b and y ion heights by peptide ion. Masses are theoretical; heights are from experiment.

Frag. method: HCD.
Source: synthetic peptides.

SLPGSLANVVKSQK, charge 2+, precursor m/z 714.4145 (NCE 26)
201.1234[2] = b(2)
362.2034[2] = y(3)
490.2984[1] = y(4)
537.3193[2] = y(10)++
589.3668[2] = y(5)
614.3564[100] = y(12)++
802.4781[2] = y(7)
873.5153[4] = y(8)
986.5993[1] = y(9)
1130.6528[2] = y(11)
1227.7056[6] = y(12)

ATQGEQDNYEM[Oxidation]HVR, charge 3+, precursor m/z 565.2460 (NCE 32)
173.0921[44] = b(2)
175.1190[39] = y(1)
206.1268[3] = y(3)++
274.1874[28] = y(2)
279.6445[5] = y(4)++
301.1506[2] = b(3)
344.1658[6] = y(5)++
358.1721[3] = b(4)
411.2463[34] = y(3)
425.6974[15] = y(6)++
482.7189[25] = y(7)++
487.2147[2] = b(5)
540.2324[31] = y(8)++
558.2817[33] = y(4)
604.2617[26] = y(9)++
668.7830[11] = y(10)++
687.3243[49] = y(5)
697.2937[100] = y(11)++
730.3002[2] = b(7)
761.3230[17] = y(12)++
811.8468[3] = y(13)++
850.3876[22] = y(6)
964.4305[21] = y(7)
1079.4575[25] = y(8)
1207.5160[7] = y(9)
1336.5586[2] = y(10)
1393.5801[1] = y(11)

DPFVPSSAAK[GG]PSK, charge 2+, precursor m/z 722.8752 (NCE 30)
147.1128[2] = y(1)
213.0870[7] = b(2)
331.1976[7] = y(3)
360.1554[62] = b(3)
459.2238[19] = b(4)
493.7669[11] = y(9)++
543.3011[2] = y(10)++
573.3355[3] = y(4)
644.3726[2] = y(5)
715.4097[2] = y(6)
802.4418[3] = y(7)
889.4738[4] = y(8)
986.5266[100] = y(9)
1085.5950[6] = y(10)
1114.5527[1] = b(10)
1232.6633[2] = y(11)

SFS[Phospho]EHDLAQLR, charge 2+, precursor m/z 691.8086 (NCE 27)
175.1190[37] = y(1)
235.1077[18] = b(2)
288.2030[25] = y(2)
416.2616[27] = y(3)
426.7379[44] = y(7)++
487.2987[45] = y(4)
491.2592[59] = y(8)++
574.7584[54] = y(9)++
600.3828[58] = y(5)
715.4097[92] = y(6)
783.2345[15] = b(6)
852.4686[100] = y(7)
896.3186[12] = b(7)
981.5112[78] = y(8)

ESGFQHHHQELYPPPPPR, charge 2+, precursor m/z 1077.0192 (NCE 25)
369.2245[6] = y(3)
466.2773[9] = y(4)
563.3300[15] = y(5)
660.3828[100] = y(6)
665.8488[3] = y(11)++
686.2892[13] = b(6)
734.3782[5] = y(12)++
802.9077[20] = y(13)++
823.3482[21] = b(7)
823.4461[9] = y(7)
866.9370[4] = y(14)++
936.5302[10] = y(8)
960.4071[12] = b(8)
968.9819[7] = y(16)++
1012.4979[8] = y(17)++
1065.5728[10] = y(9)
1088.4657[4] = b(9)
1193.6313[12] = y(10)
1217.5083[10] = b(10)
1330.6902[25] = y(11)
1467.7491[18] = y(12)
1493.6556[54] = b(12)
1590.7084[5] = b(13)
1784.8140[4] = b(15)